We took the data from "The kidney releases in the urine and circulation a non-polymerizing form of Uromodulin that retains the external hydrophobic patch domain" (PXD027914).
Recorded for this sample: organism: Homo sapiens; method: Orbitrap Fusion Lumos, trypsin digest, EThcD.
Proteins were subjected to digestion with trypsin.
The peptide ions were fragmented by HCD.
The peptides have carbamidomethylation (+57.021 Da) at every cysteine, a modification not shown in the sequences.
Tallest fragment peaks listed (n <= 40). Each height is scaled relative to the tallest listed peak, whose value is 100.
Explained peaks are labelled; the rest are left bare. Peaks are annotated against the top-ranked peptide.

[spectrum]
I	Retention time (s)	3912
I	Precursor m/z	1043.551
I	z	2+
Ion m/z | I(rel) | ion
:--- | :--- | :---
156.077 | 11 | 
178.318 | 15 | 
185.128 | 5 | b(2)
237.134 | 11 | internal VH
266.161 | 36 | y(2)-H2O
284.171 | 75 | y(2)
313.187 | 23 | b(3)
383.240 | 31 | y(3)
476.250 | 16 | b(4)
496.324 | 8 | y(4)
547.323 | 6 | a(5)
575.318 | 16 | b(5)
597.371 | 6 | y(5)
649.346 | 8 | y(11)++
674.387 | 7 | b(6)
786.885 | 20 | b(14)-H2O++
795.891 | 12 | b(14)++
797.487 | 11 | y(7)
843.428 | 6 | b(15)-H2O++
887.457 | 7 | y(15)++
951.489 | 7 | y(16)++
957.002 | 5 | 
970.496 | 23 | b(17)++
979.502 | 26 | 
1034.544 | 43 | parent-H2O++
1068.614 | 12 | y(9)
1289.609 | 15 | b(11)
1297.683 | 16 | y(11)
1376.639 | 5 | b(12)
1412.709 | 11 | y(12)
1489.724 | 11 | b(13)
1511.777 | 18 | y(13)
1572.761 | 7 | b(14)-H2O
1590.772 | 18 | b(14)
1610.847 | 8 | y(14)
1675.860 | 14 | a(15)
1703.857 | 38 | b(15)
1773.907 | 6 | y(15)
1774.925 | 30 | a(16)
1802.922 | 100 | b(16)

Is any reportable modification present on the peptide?
No, nothing to report.

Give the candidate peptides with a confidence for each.
ALQYVVDNDRDSLTIVHK
Conf.: very high, 99%
Alternatives: none close

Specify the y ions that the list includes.
y2, y3, y4, y5, y7, y9, y11, y12, y13, y14, y15 and y16.

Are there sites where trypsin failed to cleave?
The number of missed sites is 1: after R10.

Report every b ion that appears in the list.
b2, b3, b4, b5, b6, b11, b12, b13, b14, b15, b16 and b17.

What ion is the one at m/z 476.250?
Ion: b(4). m/z: 476.250. Corresponds to the first 4 residues (ALQY), charge 1+.